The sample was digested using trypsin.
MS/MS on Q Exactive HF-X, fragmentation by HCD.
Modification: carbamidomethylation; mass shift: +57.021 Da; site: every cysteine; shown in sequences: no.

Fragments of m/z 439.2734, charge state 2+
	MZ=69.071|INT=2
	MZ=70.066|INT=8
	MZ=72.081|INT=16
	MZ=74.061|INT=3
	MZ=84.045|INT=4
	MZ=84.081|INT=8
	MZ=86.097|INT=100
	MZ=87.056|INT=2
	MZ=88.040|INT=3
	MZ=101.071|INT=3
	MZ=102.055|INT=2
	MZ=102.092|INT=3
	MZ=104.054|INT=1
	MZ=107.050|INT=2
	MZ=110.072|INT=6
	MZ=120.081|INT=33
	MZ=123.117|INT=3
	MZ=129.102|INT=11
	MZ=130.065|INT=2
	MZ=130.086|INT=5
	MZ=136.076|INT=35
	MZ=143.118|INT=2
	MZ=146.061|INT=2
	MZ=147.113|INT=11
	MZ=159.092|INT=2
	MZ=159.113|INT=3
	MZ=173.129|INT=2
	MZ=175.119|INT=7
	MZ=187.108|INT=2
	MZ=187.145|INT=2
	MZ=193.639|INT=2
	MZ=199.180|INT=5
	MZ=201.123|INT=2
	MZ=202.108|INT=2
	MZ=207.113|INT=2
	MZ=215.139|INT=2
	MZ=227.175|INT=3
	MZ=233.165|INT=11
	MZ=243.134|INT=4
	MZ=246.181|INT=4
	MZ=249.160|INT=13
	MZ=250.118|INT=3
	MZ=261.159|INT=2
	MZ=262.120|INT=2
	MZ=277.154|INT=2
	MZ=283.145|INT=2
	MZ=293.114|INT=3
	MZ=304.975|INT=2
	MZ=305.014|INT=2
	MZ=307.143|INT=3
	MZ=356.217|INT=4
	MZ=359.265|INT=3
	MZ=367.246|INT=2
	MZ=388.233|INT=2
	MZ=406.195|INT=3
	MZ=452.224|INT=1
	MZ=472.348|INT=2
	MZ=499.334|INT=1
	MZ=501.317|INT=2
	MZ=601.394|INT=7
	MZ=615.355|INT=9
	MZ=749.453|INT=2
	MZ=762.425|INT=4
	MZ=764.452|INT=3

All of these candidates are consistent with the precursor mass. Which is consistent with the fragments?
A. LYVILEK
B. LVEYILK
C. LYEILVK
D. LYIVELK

Choice C (LYEILVK). Series b and y, matched ions: 4 for A, 2 for B, 8 for C and 4 for D.

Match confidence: firm, 99%
Fragment matches: {"y1": 147.113, "y2": 246.181, "y3": 359.265, "y4": 472.348, "y5": 601.394, "y6": 764.452, "b2": 277.154, "b3": 406.195, "y1-H2O": 129.102, "y1-NH3": 130.086, "a2": 249.160, "IL-CO internal": 199.180, "EI-CO internal": 215.139, "IL internal": 227.175, "EI internal": 243.134, "YE internal": 293.114, "EIL internal": 356.217, "imm(V)": 72.081, "imm(E-H2O)": 84.045, "imm(K-NH3)": 84.081, "imm(L/I)": 86.097, "imm(E)": 102.055, "imm(Y)": 136.076}